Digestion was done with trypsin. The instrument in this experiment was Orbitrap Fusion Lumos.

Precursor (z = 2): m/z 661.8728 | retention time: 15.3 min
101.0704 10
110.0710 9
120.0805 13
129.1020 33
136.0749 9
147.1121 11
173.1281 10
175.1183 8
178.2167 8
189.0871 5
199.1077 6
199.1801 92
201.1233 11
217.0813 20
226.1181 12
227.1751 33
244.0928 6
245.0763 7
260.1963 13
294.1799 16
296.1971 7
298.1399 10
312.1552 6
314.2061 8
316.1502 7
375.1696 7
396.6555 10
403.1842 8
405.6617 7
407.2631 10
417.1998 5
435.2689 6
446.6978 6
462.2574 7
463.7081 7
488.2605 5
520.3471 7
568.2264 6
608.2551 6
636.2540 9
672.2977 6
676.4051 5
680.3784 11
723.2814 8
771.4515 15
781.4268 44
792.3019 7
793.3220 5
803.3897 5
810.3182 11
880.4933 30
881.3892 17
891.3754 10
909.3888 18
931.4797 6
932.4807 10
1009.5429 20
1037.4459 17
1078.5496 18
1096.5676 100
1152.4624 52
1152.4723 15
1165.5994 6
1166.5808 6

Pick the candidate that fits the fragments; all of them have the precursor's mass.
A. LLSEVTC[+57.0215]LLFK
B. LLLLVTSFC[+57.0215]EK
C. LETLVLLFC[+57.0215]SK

Chosen: A (LLSEVTC[+57.0215]LLFK).

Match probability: 0.99
Assigned peaks:
Imm-F 120.0805
y1-H2O 129.1020
y1 147.1121
internal LS-CO 173.1281
internal SE-CO 189.0871
a2 199.1801
internal LS 201.1233
internal SE 217.0813
b2 227.1751
y2 294.1799
b3-H2O 296.1971
internal SEV-H2O 298.1399
b3 314.2061
internal SEV 316.1502
internal TC[+57.0215]L 375.1696
y3 407.2631
internal SEVT 417.1998
y4 520.3471
y5 680.3784
y6 781.4268
b7 803.3897
y7 880.4933
y8 1009.5429
y9-H2O 1078.5496
y9 1096.5676